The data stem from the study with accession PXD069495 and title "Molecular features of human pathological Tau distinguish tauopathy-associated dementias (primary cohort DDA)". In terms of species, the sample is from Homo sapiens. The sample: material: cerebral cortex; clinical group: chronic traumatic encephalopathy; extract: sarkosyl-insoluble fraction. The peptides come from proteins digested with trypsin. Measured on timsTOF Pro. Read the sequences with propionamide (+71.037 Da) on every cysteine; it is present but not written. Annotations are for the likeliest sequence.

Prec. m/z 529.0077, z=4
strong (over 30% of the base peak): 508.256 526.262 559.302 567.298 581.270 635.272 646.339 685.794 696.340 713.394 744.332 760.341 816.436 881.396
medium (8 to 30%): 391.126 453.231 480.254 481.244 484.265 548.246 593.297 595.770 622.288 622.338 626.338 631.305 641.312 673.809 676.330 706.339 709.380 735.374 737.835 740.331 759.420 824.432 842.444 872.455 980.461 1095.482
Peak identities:
y4: 484.265
b6-H2O: 508.256
b6: 526.262
y5-CH4SO: 567.298
y5: 631.305
y6-CH4SO: 696.340
y13²⁺: 737.835
y6: 760.341
Potential peptides:
1) QGGSPVIEGVDDAKEM[+15.9949]AHTR - 90%
Molecular formula: C86H141N27O33S
Backbone bonds with an ion: 5 of 19
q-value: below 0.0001
Protein match: Unconventional myosin-Va (MYO5A, Q9Y4I1)
Precursor neutral mass: 2112.002 Da
Order taken from the database: Q1-V6, E8-K14, A17-R20
Probably mixed in: DVTCDVHYENYR (3+, m/z 528.90): y4 581.270, y5 744.332, y6 881.396, y7 980.461, y8 1095.482